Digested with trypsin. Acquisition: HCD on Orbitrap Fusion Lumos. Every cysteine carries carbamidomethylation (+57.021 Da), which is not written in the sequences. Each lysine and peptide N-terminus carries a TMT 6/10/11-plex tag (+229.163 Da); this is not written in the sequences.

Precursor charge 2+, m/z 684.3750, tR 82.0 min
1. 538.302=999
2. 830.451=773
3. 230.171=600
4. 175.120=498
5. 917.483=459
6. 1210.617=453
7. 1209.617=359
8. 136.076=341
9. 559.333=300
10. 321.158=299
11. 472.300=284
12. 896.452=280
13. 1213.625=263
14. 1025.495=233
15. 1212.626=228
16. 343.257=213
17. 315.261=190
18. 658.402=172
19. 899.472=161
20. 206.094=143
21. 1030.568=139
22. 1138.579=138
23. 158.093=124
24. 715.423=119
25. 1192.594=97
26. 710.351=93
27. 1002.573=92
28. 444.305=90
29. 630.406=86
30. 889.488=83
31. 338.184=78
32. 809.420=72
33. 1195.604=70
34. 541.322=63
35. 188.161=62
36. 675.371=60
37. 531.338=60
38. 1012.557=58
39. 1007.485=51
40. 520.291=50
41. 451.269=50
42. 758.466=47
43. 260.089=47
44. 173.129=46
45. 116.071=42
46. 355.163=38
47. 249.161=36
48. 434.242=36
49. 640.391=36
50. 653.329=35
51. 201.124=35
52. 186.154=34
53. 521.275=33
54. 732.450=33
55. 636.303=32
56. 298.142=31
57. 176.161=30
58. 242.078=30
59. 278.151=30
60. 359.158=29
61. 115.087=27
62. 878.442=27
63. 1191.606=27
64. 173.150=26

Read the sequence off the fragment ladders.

The uncharged mass of the precursor at m/z 684.3750 (2+) is 1366.735 Da.

y ladder (C-terminus first), start = water + proton (19.018):
y1 175.120: +156.102 = R
y2 338.184: +163.064 = Y
y3 451.269: +113.085 = L/I
y4 538.302: +87.033 = S
y5 653.329: +115.027 = D
y6 710.351: +57.022 = G
y7 809.420: +99.069 = V
y8 896.452: +87.032 = S
y9 1025.495: +129.043 = E
End of the y ladder to MH+: 342.25 = L/I with the terminal +229.16

From a start of one proton (1.007), the b ions read from the N-terminal end:
b1 343.257: +342.250 = L/I with the terminal +229.16
b2 472.300: +129.043 = E
b3 559.333: +87.033 = S
b4 658.402: +99.069 = V
b5 715.423: +57.021 = G
b6 830.451: +115.028 = D
b7 917.483: +87.032 = S
b8 1030.568: +113.085 = L/I
Remainder from the last b ion to MH+ minus water: 319.16 = a gap consistent with R + Y

The matched peptide reads LESVGDSLYR and has a calculated mass of 1366.730 Da. Note that the steps do not separate L from I.

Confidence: 99%
Matched peaks: y1+ +R at 175.120, y2+ +Y at 338.184, y3+ +L at 451.269, y4+ +S at 538.302, y5+ +D at 653.329, y6+ +G at 710.351, y7+ +V at 809.420, y8+ +S at 896.452, y9+ +E at 1025.495, b1+ +L at 343.257, b2+ +E at 472.300, b3+ +S at 559.333, b4+ +V at 658.402, b5+ +G at 715.423, b6+ +D at 830.451, b7+ +S at 917.483, b8+ +L at 1030.568, y1-NH3+ at 158.093, y2-NH3+ at 321.158, y3-NH3+ at 434.242, y4-H2O+ at 520.291, y4-NH3+ at 521.275, y5-NH3+ at 636.303, y8-H2O+ at 878.442, y9-H2O+ at 1007.485, b3-H2O+ at 541.322, b4-H2O+ at 640.391, b7-H2O+ at 899.472, b8-H2O+ at 1012.557, a1+ at 315.261, a2+ at 444.305, a3+ at 531.338, a4+ at 630.406, a7+ at 889.488, a8+ at 1002.573, parent-H2O++ at 675.371, SL-CO internal at 173.129, SL internal at 201.124, GDS-H2O internal at 242.078, GDS internal at 260.089, SVGD internal at 359.158, imm. Y at 136.076, whole tag at 230.171